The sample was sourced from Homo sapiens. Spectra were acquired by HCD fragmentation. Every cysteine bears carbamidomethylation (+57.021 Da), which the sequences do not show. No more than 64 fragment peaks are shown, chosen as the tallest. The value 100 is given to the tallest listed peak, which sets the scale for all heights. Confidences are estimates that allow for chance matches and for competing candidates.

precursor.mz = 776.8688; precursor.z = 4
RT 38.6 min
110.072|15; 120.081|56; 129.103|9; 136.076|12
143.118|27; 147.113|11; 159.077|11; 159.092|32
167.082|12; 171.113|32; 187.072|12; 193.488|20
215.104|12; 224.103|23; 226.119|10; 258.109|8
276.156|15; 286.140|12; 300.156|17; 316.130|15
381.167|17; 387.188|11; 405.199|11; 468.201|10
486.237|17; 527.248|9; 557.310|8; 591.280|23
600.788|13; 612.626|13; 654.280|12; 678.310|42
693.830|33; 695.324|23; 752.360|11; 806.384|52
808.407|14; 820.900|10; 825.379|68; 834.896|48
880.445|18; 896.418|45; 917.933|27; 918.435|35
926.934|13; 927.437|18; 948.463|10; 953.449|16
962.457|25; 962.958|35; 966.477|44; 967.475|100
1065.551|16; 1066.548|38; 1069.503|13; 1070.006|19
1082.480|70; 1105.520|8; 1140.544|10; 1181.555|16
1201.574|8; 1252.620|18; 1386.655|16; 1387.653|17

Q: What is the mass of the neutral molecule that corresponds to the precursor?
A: The value is 3103.446 Da, the product of (m/z − 1.00728) and 4.

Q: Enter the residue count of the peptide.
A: Length: 27 residues.

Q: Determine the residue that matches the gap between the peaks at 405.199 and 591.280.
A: The peaks are 186.081 apart, matching tryptophan (W) with residue mass 186.079.

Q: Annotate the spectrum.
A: 110.072 immonium H, 120.081 immonium F, 129.103 y1-H2O, 143.118 internal AV-CO, 147.113 y1, 159.077 internal SA, 159.092 immonium W, 171.113 internal AV, 187.072 internal DA, 215.104 internal VD, 226.119 internal PQ, 258.109 internal DAA, 276.156 y2, 286.140 internal AVD, 316.130 internal WE, 381.167 b3, 387.188 y3-H2O, 405.199 y3, 468.201 b4, 591.280 y4, 600.788 b10^2, 654.280 b5, 678.310 y5, 693.830 b11^2, 806.384 b13^2, 825.379 y6, 834.896 b14^2, 896.418 y7, 917.933 b16-H2O^2, 918.435 b16-H2O^2+i, 926.934 b16^2, 927.437 b16^2+i, 953.449 b17-H2O^2, 962.457 b17^2, 962.958 b17^2+i, 1069.503 b19^2, 1070.006 b19^2+i, 1082.480 y9, 1140.544 b21^2, 1181.555 y10, 1386.655 b11, 1387.653 b11+i

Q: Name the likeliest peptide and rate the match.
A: GWHSWPIAHQWPQGPSAVDAAFSWEEK
How sure: confident, 99%

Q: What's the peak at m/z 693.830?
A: What appears at m/z 693.830 is b11^2, namely the first 11 residues (GWHSWPIAHQW), charge 2+.

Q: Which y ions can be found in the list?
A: y1, y2, y3, y4, y5, y6, y7, y9 and y10.

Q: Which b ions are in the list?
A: b3, b4, b5, b10, b11, b13, b14, b16, b17, b19 and b21.